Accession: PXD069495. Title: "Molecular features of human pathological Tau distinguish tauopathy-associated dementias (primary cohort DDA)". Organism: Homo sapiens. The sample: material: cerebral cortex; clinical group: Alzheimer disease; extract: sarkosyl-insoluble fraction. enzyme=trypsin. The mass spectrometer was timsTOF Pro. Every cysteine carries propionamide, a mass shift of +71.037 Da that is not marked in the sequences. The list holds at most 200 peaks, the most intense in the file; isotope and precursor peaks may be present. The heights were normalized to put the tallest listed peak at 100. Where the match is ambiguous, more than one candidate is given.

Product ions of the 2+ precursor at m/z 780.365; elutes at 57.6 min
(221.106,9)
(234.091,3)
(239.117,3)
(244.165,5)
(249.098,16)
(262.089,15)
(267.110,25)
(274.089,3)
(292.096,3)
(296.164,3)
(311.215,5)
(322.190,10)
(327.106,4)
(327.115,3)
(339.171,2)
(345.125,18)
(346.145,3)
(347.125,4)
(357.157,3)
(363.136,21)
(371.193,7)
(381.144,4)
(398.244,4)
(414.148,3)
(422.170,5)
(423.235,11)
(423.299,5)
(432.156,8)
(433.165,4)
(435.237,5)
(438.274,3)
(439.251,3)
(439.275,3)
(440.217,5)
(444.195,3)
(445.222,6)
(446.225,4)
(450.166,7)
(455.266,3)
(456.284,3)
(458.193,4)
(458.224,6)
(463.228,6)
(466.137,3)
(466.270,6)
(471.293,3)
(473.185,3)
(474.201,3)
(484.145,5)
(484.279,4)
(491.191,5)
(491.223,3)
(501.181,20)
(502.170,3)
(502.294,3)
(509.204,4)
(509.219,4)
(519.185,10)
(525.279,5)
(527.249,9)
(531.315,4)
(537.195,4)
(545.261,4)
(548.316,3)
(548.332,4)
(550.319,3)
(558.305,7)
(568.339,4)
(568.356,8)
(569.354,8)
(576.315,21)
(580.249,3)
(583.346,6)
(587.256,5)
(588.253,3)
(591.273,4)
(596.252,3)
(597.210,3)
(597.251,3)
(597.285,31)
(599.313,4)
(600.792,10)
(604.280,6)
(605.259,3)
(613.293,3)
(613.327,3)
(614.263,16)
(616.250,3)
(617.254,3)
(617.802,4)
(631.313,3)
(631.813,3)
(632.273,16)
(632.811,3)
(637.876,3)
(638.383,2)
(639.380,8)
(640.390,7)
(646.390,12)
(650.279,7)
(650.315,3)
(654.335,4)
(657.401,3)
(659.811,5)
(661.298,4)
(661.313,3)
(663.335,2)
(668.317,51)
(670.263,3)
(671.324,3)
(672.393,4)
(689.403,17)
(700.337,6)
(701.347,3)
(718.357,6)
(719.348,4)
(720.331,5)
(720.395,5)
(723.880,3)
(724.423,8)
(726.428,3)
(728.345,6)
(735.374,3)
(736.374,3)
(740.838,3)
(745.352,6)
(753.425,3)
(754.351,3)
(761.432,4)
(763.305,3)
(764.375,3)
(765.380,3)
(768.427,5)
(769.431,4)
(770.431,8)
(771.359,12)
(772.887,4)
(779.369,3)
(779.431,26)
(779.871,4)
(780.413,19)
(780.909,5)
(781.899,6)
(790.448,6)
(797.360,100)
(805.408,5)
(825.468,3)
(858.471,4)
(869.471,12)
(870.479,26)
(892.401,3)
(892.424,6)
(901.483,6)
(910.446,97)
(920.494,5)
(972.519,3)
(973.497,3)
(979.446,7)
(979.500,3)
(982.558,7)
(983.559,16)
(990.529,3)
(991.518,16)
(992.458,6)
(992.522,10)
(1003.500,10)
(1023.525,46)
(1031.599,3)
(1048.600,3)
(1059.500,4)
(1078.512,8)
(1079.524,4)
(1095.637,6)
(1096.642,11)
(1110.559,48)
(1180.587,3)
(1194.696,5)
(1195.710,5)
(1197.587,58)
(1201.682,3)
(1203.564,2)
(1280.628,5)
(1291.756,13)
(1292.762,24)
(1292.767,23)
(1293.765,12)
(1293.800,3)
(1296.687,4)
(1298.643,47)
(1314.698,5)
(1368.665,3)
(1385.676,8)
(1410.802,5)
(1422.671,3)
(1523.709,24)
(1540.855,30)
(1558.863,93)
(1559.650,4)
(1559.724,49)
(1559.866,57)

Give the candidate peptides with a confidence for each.
CSTSSLLEACTFR
Match confidence: 0.99

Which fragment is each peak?
- 234.091: a2
- 262.089: b2
- 322.190: y2
- 345.125: b3-H2O
- 363.136: b3
- 422.170: a4
- 423.235: y3
- 432.156: b4-H2O
- 450.166: b4
- 509.204: a5
- 519.185: b5-H2O
- 537.195: b5
- 580.249: y4-NH3
- 597.285: y4
- 599.313: y10^2
- 632.273: b6-H2O
- 650.279: b6
- 650.315: y5-H2O
- 668.317: y5
- 745.352: b7-H2O
- 771.359: precursor-H2O^2
- 797.360: y6
- 892.424: b8
- 910.446: y7
- 1023.525: y8
- 1110.559: y9
- 1180.587: y10-NH3
- 1197.587: y10
- 1280.628: y11-H2O
- 1298.643: y11
- 1368.665: y12-NH3
- 1385.676: y12
- 1559.724: precursor